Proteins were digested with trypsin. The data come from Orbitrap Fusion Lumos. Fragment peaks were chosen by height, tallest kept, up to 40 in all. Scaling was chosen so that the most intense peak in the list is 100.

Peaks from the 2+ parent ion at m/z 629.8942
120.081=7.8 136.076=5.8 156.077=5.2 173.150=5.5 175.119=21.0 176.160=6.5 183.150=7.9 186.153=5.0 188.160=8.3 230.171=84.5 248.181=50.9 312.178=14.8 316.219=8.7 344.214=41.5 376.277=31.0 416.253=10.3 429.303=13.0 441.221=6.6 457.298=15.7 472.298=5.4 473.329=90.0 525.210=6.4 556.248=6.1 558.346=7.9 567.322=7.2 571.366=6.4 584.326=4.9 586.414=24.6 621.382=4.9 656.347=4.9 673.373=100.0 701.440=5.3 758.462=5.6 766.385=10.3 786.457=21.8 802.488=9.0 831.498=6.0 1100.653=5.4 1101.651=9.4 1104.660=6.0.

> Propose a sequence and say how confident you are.
* (+229.16)-NITDIPK(+229.16) (0.99)

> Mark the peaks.
230.171 [tag ion], 316.219 [a1], 344.214 [b1], 376.277 [y1], 429.303 [a2], 457.298 [b2], 473.329 [y2], 558.346 [b3], 586.414 [y3], 621.382 [prec-NH3²⁺], 656.347 [b4-NH3], 673.373 [b4], 701.440 [y4], 758.462 [a5], 786.457 [b5], 802.488 [y5]

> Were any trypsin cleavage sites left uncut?
The peptide contains none.